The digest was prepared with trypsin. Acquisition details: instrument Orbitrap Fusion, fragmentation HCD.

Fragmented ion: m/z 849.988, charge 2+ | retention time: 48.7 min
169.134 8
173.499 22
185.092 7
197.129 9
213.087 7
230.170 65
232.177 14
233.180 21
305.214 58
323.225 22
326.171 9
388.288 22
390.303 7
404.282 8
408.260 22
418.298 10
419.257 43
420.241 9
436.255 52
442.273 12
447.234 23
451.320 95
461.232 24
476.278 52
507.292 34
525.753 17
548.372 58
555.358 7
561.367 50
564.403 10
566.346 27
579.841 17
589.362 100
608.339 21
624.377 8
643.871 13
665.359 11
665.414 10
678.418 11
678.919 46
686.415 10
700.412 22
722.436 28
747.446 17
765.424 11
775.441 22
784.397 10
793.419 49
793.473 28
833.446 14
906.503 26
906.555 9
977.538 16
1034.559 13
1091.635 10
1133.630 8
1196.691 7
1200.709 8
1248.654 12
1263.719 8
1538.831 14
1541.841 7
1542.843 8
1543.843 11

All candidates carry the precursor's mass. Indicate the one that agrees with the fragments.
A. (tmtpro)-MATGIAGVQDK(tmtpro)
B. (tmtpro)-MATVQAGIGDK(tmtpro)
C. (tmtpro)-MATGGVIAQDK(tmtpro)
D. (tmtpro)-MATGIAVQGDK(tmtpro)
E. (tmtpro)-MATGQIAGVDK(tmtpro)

Final answer: E, (tmtpro)-MATGQIAGVDK(tmtpro). Matched b and y fragment ions: 12 for A, 11 for B, 10 for C, 10 for D and 18 for E.

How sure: 0.99
Fragment ions:
* 305.214 = whole tag
* 408.260 = a1
* 436.255 = b1
* 451.320 = y1
* 507.292 = b2
* 566.346 = y2
* 608.339 = b3
* 665.359 = b4
* 665.414 = y3
* 722.436 = y4
* 765.424 = a5
* 793.419 = b5
* 793.473 = y5
* 906.503 = b6
* 906.555 = y6
* 977.538 = b7
* 1034.559 = b8
* 1091.635 = y8
* 1133.630 = b9
* 1248.654 = b10
* 1263.719 = y10